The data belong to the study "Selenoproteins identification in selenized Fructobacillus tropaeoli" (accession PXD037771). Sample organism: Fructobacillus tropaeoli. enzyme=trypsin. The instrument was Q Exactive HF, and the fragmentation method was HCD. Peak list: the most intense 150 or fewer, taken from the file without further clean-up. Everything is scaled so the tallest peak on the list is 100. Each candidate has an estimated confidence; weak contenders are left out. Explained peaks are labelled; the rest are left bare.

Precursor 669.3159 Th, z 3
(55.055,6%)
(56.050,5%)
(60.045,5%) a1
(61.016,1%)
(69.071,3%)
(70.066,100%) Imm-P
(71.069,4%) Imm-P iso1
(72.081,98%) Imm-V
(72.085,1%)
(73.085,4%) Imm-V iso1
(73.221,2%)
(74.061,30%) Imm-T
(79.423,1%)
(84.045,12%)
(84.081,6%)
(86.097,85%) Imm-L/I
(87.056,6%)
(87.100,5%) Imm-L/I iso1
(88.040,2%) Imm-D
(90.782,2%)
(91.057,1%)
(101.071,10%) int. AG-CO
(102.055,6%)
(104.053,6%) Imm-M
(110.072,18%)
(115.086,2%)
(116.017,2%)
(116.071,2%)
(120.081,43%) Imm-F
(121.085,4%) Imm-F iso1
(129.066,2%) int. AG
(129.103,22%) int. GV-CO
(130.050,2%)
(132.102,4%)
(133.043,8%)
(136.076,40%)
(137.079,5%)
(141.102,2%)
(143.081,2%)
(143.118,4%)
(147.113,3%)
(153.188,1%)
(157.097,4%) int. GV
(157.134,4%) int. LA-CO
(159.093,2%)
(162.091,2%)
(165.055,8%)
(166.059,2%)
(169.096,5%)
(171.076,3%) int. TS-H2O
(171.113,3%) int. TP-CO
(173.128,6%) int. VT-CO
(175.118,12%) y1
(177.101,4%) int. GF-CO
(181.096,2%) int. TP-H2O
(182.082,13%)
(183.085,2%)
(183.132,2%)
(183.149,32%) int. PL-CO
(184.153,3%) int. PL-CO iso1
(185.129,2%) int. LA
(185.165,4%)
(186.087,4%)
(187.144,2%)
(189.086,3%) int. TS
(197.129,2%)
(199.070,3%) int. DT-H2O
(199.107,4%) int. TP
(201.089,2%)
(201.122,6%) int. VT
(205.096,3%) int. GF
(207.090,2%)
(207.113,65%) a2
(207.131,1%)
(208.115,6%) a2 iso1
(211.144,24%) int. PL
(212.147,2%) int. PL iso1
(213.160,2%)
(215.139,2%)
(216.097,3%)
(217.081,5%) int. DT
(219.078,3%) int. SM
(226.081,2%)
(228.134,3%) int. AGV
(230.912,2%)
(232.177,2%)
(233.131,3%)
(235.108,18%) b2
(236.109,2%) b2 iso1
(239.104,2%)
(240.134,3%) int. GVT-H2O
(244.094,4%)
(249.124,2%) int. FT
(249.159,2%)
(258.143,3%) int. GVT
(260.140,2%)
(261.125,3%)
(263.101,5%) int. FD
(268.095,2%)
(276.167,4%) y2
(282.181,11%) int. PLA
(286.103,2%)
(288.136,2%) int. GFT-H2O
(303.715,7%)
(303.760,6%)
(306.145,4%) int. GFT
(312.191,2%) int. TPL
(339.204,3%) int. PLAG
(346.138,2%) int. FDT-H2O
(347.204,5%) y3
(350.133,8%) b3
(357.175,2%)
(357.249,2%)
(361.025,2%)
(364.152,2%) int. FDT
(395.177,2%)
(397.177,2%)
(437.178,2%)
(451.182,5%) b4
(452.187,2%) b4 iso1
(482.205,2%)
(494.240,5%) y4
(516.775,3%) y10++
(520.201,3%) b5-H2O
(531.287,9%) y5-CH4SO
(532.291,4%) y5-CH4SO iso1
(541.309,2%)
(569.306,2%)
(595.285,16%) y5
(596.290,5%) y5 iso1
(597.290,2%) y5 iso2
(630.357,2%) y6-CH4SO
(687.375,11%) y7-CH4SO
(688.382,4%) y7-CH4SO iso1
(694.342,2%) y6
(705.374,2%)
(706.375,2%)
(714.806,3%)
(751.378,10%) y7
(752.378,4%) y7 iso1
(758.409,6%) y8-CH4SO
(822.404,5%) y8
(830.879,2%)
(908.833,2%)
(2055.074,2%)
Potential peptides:
1. SFDTSMGFTPLAGVTM(+15.99)ATR (0.99)
Mods: oxidation on M16 | Chemical formula: C86H136N22O29S2 | Theoretical neutral mass: 2004.9285 Da | Explained intensity: 74% | Cleavages seen: 12 of 18 | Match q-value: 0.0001 | Protein: Acetate kinase (ackA, A0A3F3GYV1) | Organism: Fructobacillus tropaeoli | Observed mass: 2004.926 Da